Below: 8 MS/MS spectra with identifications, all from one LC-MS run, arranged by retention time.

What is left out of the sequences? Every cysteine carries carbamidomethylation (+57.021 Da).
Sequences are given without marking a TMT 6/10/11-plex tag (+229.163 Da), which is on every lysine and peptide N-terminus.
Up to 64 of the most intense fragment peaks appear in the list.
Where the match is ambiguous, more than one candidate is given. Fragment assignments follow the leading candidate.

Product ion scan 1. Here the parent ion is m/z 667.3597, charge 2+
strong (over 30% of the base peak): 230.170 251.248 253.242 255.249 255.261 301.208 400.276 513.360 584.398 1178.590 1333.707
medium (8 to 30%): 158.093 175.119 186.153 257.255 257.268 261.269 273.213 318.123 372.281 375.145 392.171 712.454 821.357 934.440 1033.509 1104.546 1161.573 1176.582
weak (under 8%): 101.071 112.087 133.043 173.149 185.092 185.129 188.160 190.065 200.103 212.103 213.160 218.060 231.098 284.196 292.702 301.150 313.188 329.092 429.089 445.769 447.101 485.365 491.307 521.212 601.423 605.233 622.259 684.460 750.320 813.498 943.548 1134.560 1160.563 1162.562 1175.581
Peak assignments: 175.12 is y1 +R | 392.17 is y3 +GC | 521.21 is y4 +E | 622.26 is y5 +T | 750.32 is y6 +Q | 821.36 is y7 +A | 934.44 is y8 +L | 1033.51 is y9 +V | 301.21 is b1 +A | 400.28 is b2 +V | 513.36 is b3 +L | 584.40 is b4 +A | 712.45 is b5 +Q | 813.50 is b6 +T | 158.09 is y1-NH3 | 318.12 is y2-NH3 | 375.15 is y3-NH3 | 605.23 is y5-NH3 | 273.21 is a1 | 372.28 is a2 | 485.37 is a3 | 684.46 is a5 | 1333.71 is prec | 284.20 is VLA internal | 301.15 is AQT internal | 313.19 is LAQ internal | 101.07 is imm(Q) | 112.09 is imm(R-NH3) | 133.04 is imm(C(cam)) | 230.17 is cleaved tag
Match: AVLAQTEGCR (confidence 99%)
Matched intensity: 48%
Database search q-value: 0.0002
Precursor neutral mass: 1332.705 Da
Order not shown by the fragments: G8-C9

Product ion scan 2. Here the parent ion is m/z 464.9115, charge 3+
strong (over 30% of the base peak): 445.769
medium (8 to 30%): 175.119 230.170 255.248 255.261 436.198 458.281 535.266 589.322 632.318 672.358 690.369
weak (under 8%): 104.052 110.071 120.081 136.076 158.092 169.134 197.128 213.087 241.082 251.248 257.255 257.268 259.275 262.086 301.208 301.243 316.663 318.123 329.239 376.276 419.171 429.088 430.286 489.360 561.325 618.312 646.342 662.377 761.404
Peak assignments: 175.12 is y1 +R | 436.20 is y3 +TC | 535.27 is y4 +V | 632.32 is y5 +P | 316.66 is y5^2 | 329.24 is b1 +V | 458.28 is b2 +E | 589.32 is b3 +M | 690.37 is b4 +T | 761.40 is b5 +A | 158.09 is y1-NH3 | 318.12 is y2-NH3 | 419.17 is y3-NH3 | 672.36 is b4-H2O | 301.24 is a1 | 430.29 is a2 | 561.33 is a3 | 662.38 is a4 | 169.13 is PV-CO internal | 197.13 is PV internal | 262.09 is TC internal | 104.05 is imm(M) | 230.17 is cleaved tag
Match: VEMTAPVTCR (confidence 99%)
Matched intensity: 50%
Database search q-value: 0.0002
Precursor neutral mass: 1391.713 Da
Order not shown by the fragments: T8-C9

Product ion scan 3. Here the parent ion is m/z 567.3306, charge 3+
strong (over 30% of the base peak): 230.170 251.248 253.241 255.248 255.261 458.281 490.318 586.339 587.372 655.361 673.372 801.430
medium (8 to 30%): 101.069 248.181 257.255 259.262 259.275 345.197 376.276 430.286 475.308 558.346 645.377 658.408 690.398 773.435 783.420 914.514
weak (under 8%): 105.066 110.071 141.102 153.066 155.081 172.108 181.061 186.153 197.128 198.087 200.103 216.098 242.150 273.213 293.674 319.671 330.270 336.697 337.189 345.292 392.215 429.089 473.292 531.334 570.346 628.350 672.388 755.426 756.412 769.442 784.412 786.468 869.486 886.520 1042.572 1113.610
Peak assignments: 376.28 is y1 +K | 490.32 is y2 +N | 587.37 is y3 +P | 658.41 is y4 +A | 786.47 is y5 +Q | 345.20 is b1 +D | 458.28 is b2 +L | 586.34 is b3 +Q | 673.37 is b4 +S | 801.43 is b5 +Q | 914.51 is b6 +I | 1042.57 is b7 +Q | 1113.61 is b8 +A | 473.29 is y2-NH3 | 570.35 is y3-NH3 | 769.44 is y5-NH3 | 655.36 is b4-H2O | 783.42 is b5-H2O | 430.29 is a2 | 558.35 is a3 | 645.38 is a4 | 773.44 is a5 | 886.52 is a6 | 172.11 is QA-CO internal | 198.09 is QS-H2O internal | 200.10 is QA internal | 216.10 is QS internal | 242.15 is LQ internal | 101.07 is imm(Q) | 230.17 is cleaved tag
Match: DLQSQIQAPNK (confidence 99%)
Matched intensity: 64%
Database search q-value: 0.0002
Precursor neutral mass: 1698.970 Da
Order not shown by the fragments: none

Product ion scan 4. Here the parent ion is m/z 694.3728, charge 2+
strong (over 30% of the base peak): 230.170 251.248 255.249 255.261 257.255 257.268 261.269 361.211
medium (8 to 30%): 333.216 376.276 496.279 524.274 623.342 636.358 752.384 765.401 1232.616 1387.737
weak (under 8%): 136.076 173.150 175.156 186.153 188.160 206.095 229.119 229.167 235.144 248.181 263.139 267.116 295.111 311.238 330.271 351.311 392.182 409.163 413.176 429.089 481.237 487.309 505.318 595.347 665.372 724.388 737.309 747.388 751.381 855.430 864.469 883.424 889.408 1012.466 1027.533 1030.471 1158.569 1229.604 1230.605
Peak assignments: 376.28 is y1 +K | 505.32 is y2 +E | 636.36 is y3 +M | 765.40 is y4 +E | 864.47 is y5 +V | 1027.53 is y6 +Y | 361.21 is b1 +M | 524.27 is b2 +Y | 623.34 is b3 +V | 752.38 is b4 +E | 883.42 is b5 +M | 1012.47 is b6 +E | 487.31 is y2-H2O | 747.39 is y4-H2O | 333.22 is a1 | 496.28 is a2 | 595.35 is a3 | 724.39 is a4 | 855.43 is a5 | 1387.74 is prec | 392.18 is YVE internal | 136.08 is imm(Y) | 230.17 is cleaved tag
Match: MYVEMEK (confidence 99%)
Matched intensity: 40%
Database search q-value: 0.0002
Precursor neutral mass: 1386.731 Da
Order not shown by the fragments: none

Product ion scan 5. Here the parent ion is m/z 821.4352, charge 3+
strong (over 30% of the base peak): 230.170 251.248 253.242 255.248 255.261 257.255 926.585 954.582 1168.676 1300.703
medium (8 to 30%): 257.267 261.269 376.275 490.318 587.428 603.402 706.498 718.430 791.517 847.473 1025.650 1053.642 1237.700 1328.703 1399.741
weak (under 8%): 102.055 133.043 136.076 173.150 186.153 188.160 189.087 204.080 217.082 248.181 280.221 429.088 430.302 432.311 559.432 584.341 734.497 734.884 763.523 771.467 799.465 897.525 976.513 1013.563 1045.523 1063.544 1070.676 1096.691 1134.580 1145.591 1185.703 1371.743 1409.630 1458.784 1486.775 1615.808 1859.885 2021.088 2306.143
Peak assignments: 376.28 is y1 +K | 490.32 is y2 +N | 603.40 is y3 +L | 718.43 is y4 +D | 847.47 is y5 +E | 976.51 is y6 +E | 1063.54 is y7 +S | 1134.58 is y8 +A | 1409.63 is y10 +DC | 587.43 is b1 +K | 734.50 is b2 +F | 791.52 is b3 +G | 954.58 is b4 +Y | 1053.64 is b5 +V | 1168.68 is b6 +D | 1328.70 is b7 +C | 1399.74 is b8 +A | 1486.78 is b9 +S | 1615.81 is b10 +E | 1859.89 is b12 +ED | 734.88 is b9-H2O^2 | 559.43 is a1 | 706.50 is a2 | 763.52 is a3 | 926.59 is a4 | 1025.65 is a5 | 1300.70 is a7 | 1371.74 is a8 | 1458.78 is a9 | 102.06 is imm(E) | 133.04 is imm(C(cam)) | 136.08 is imm(Y) | 230.17 is cleaved tag
Match: KFGYVDCASEEDLNK (confidence 99%)
Matched intensity: 55%
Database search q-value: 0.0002
Precursor neutral mass: 2461.284 Da
Order not shown by the fragments: none

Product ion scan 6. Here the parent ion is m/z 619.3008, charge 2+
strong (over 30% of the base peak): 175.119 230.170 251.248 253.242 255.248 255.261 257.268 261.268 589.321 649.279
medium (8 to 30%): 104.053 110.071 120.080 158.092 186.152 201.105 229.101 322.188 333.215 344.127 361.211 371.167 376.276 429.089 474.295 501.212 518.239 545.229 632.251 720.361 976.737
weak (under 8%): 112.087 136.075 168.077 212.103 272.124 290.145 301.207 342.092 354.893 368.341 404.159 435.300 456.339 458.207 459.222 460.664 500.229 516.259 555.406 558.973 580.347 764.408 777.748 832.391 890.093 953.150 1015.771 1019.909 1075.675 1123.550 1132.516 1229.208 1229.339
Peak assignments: 175.12 is y1 +R | 290.15 is y2 +D | 518.24 is y4 +PM | 649.28 is y5 +M | 361.21 is b1 +M | 474.30 is b2 +I | 589.32 is b3 +D | 720.36 is b4 +M | 158.09 is y1-NH3 | 404.16 is y3-NH3 | 500.23 is y4-H2O | 501.21 is y4-NH3 | 632.25 is y5-NH3 | 333.22 is a1 | 344.13 is DMP internal | 104.05 is imm(M) | 112.09 is imm(R-NH3) | 230.17 is cleaved tag
Match: MIDMPMDR (confidence 99%)
Matched intensity: 39%
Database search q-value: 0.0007
Precursor neutral mass: 1236.587 Da
Order not shown by the fragments: P5-M6

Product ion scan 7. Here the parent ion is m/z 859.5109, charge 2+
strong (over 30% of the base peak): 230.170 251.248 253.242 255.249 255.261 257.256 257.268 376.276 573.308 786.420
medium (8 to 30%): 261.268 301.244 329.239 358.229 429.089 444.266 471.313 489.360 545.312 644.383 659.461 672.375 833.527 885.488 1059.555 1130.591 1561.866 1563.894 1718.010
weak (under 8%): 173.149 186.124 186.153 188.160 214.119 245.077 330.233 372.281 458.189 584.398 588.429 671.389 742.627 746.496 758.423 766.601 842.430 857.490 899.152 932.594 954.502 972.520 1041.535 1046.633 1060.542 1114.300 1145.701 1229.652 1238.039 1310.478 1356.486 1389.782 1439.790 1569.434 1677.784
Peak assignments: 376.28 is y1 +K | 489.36 is y2 +L | 588.43 is y3 +V | 659.46 is y4 +A | 746.50 is y5 +S | 833.53 is y6 +S | 932.59 is y7 +V | 1046.63 is y8 +N | 1145.70 is y9 +V | 1389.78 is y11 +DE | 329.24 is b1 +V | 444.27 is b2 +D | 573.31 is b3 +E | 672.38 is b4 +V | 786.42 is b5 +N | 885.49 is b6 +V | 972.52 is b7 +S | 1059.56 is b8 +S | 1130.59 is b9 +A | 1229.65 is b10 +V | 954.50 is b7-H2O | 1041.54 is b8-H2O | 301.24 is a1 | 545.31 is a3 | 644.38 is a4 | 758.42 is a5 | 857.49 is a6 | 1718.01 is prec | 458.19 is DEVN internal | 230.17 is cleaved tag
Match: VDEVNVSSAVLK (confidence 99%)
Matched intensity: 45%
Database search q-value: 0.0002
Precursor neutral mass: 1717.007 Da
Order not shown by the fragments: none

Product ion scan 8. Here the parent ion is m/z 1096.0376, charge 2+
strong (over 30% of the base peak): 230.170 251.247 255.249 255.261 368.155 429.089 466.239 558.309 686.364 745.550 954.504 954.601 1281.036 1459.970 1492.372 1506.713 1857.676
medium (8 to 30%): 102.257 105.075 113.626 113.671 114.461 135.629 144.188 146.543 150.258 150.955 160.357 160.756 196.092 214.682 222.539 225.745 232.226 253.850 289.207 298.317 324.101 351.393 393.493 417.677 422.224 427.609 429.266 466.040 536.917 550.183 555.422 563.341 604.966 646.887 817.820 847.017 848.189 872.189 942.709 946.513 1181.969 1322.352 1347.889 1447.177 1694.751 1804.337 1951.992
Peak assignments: 466.24 is y4 | 429.27 is b2 +AQ | 558.31 is b3 +E | 686.36 is b4 +Q | 946.51 is b6 +FL | 230.17 is cleaved tag
Match: AQEQFLVYCEIDSFGR (confidence 90%)
Matched intensity: 13%
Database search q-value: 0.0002
Precursor neutral mass: 2190.061 Da
Order not shown by the fragments: A1-Q2, F5-L6, V7-D12, S13-R16

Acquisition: The sample was sourced from Cyprinodon variegatus. Sample conditions: run type: fraction series; material: liver; sex: male; TMT mix: 5 ethinyl estradiol 100 ng/L pools and 5 solvent control (DMSO) pools; time: 7 days exposure. Enzymatic digestion was performed using trypsin. MS/MS acquired on LTQ Orbitrap Elite.